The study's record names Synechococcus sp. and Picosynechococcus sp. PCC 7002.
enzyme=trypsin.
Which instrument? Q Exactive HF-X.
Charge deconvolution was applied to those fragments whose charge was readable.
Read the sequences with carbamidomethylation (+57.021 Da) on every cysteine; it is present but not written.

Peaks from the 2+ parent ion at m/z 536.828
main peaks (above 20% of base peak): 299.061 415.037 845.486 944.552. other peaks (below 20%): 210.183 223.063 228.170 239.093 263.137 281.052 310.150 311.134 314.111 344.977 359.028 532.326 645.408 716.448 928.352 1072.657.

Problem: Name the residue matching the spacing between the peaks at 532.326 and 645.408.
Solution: Gap 113.082: leucine or isoleucine (L/I), residue mass 113.084.

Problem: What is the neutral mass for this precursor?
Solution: 1071.641 Da, which is the difference m/z − 1.00728 multiplied by 2.

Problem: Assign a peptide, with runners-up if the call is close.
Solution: KVEAIIRPF
Reliability: firm, 99%

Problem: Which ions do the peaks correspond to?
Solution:
ion	m/z
y7	845.486
y8	944.552
y6	716.448
y4	532.326
y5	645.408
b2	228.170
y2	263.137